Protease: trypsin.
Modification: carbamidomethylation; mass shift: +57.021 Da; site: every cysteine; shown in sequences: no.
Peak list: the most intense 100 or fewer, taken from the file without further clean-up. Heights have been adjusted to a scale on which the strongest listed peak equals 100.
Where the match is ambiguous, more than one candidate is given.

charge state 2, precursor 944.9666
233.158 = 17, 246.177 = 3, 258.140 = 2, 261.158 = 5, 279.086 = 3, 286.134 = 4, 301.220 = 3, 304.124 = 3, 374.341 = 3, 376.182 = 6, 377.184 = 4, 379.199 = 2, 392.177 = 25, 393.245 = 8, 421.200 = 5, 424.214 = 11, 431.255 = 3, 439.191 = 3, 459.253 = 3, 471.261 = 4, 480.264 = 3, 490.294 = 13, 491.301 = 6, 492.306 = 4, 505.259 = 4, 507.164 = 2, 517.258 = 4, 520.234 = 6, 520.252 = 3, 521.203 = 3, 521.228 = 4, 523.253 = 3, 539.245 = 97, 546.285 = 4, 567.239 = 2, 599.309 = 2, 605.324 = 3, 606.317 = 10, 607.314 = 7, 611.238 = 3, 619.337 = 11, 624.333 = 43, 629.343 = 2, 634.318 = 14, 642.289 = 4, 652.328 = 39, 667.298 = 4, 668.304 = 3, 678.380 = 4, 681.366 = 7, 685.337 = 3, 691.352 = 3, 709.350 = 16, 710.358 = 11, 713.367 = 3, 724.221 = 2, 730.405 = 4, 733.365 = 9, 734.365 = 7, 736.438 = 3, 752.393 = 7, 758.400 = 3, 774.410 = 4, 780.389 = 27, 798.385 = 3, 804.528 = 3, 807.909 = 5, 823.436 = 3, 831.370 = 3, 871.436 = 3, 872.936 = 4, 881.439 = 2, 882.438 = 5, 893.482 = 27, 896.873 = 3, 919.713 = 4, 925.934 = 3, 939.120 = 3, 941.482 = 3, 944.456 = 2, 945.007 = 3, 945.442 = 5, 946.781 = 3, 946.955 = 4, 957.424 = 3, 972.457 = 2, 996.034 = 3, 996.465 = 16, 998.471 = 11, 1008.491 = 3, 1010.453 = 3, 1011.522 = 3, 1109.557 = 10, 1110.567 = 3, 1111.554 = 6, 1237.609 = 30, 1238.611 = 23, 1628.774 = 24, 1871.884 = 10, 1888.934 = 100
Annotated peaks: y2 +VK at 246.177 | y3 +F at 393.245 | y4 +P at 490.294 | y5 +E at 619.337 | y7 +FD at 881.439 | y8 +D at 996.465 | y9 +I at 1109.557 | y11 +GA at 1237.609 | y13²⁺ +DI at 733.365 | y14 +Y at 1628.774 | y15²⁺ +L at 871.436 | b2 +FL at 261.158 | b3 +Y at 424.214 | b4 +D at 539.245 | b5 +I at 652.328 | b6 +G at 709.350 | b7 +A at 780.389 | b8 +I at 893.482 | b9 +D at 1008.491 | b4-H2O at 521.228 | b5-H2O at 634.318 | b6-H2O at 691.352 | a5 at 624.333 | a7 at 752.393 | precursor at 1888.934 | IDF internal at 376.182 | LYD internal at 392.177 | LYDI internal at 505.259 | y4 M+1 at 491.301 | y4 M+2 at 492.306 | b6 M+1 at 710.358 | y9 M+1 at 1110.567 | y11 M+1 at 1238.611
Peptide candidates:
1) FLYDIGAIDFDEPFVK: 99%
Modifications: none | Mass error: -5.7 ppm | Explained intensity: 70% | Backbone bonds with an ion: 13 of 15 | Stretches of unproven order: F10-D11, V15-K16